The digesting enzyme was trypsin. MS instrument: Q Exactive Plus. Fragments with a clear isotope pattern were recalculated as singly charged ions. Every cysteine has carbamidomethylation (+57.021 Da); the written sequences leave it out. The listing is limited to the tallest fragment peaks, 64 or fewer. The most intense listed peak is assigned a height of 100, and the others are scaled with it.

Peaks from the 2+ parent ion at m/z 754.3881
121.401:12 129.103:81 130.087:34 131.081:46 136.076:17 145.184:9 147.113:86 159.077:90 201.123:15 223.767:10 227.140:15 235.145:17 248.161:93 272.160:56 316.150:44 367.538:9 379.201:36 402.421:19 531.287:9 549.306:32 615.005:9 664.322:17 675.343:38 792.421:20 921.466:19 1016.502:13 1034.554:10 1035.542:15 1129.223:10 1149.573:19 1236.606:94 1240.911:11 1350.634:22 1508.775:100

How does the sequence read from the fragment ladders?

The precursor ion at m/z 754.3881 carries charge 2+, so its neutral mass is 1506.762 Da.

y ions: C-terminus first, starting mass water plus a proton (19.018):
y1 147.113: +128.095 = K
y2 248.161: +101.048 = T
y3 379.201: +131.040 = M
y5 549.306: +170.105 = tentatively A + V, or G + L/I, order unknown
y6 664.322: +115.016 = D
y7 792.421: +128.099 = K
y8 921.466: +129.045 = E
y9 1034.554: +113.088 = L/I
y10 1149.573: +115.019 = D
y11 1236.606: +87.033 = S
Step from the final y ion to the whole peptide (MH+): 271.16 = a gap that this step does not resolve

From the N-terminus, the b series, with one proton (1.007) as its origin:
b2 159.077: +158.070 = tentatively A + S, or G + T, order unknown
b3 272.160: +113.083 = L/I
b 1016.502: +744.342 = a gap that this step does not resolve

Given the precursor mass, the b ion at 1016.502 and the y ion at 549.306 break bonds that are 57.03 apart: G
Given the precursor mass, the b ion at 1016.502 and the y ion at 379.201 break bonds that are 113.07 apart: L/I

The steps fix <gap 158.070>LSDLEKDGLMTK, where a mass stands for residues that they leave open. Read L as L or I.

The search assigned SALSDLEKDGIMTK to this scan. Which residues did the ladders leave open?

158.070: SA, 158.069 by calculation
Total: 1506.760 Da calculated, 1506.762 Da from the precursor.

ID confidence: confident, 99%
Annotation: y(1) (147.113), y(2) (248.161), y(3) (379.201), y(5) (549.306), y(6) (664.322), y(7) (792.421), y(8) (921.466), y(9) (1034.554), y(10) (1149.573), y(11) (1236.606), y(12)^2+ (675.343), b(2) (159.077), b(3) (272.160), b(10) (1016.502), y(1)-H2O (129.103), y(1)-NH3 (130.087), y(5)-H2O (531.287), a(2) (131.081), LS internal (201.123), LSD internal (316.150)